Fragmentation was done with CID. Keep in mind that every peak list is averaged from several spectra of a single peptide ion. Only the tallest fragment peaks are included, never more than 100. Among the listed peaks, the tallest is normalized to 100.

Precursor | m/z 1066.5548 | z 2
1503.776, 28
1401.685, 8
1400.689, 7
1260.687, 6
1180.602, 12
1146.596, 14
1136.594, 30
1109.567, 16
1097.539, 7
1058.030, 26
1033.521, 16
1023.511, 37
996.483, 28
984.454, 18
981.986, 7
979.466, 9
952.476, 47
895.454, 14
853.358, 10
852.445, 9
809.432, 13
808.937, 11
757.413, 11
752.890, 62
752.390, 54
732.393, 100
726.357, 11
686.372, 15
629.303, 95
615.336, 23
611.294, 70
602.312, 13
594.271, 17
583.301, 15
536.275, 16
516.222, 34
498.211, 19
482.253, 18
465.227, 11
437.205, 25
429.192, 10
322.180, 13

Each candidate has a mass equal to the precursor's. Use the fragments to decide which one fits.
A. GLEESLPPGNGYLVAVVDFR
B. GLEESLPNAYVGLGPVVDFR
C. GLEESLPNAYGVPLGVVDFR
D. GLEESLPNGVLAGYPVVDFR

D

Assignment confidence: 0.99
Marked peaks: y2 (322.180), b4 (429.192), y3 (437.205), b5-H2O (498.211), b5 (516.222), y4 (536.275), b6-H2O (611.294), b6 (629.303), b7 (726.357), y6 (732.393), y14²⁺ (752.390), y14²⁺ 13C (752.890), y15²⁺ (808.937), y15²⁺ 13C (809.432), y16²⁺ (852.445), y7 (895.454), y8 (952.476), b10-NH3 (979.466), b10 (996.483), y9 (1023.511), prec-NH3²⁺ (1058.030), b11 (1109.567), y10 (1136.594), b12 (1180.602), b14 (1400.689), b14 13C (1401.685), y14 (1503.776)